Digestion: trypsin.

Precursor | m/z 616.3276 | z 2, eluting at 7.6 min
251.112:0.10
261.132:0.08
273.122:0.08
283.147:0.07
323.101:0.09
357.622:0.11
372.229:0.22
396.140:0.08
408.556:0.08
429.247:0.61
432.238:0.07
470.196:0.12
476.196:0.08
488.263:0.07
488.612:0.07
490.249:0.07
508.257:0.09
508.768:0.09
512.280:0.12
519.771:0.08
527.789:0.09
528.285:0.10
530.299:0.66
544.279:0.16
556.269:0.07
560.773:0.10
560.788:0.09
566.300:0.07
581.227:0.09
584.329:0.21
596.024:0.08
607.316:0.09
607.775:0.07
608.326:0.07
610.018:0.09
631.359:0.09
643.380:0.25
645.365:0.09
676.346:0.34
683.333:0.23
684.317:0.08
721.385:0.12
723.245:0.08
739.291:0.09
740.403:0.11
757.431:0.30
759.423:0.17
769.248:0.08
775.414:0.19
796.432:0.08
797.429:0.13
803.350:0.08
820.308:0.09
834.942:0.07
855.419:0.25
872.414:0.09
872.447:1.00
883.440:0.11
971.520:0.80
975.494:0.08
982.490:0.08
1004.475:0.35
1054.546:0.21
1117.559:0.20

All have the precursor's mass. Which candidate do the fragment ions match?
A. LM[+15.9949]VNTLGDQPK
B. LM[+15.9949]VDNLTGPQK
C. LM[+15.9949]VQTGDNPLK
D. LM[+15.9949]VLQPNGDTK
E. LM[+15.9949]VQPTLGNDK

(B)
Tally of matched b and y ions: 4 for A, 7 for B, 3 for C, 2 for D and 3 for E.

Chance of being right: 99%
Assigned peaks:
372.229	y3
429.247	y4
512.280	y5-H2O
530.299	y5
584.329	prec-CH4SO²⁺
607.316	prec-H2O²⁺
643.380	y6
740.403	y7-NH3
757.431	y7
855.419	y8-NH3
872.447	y8
971.520	y9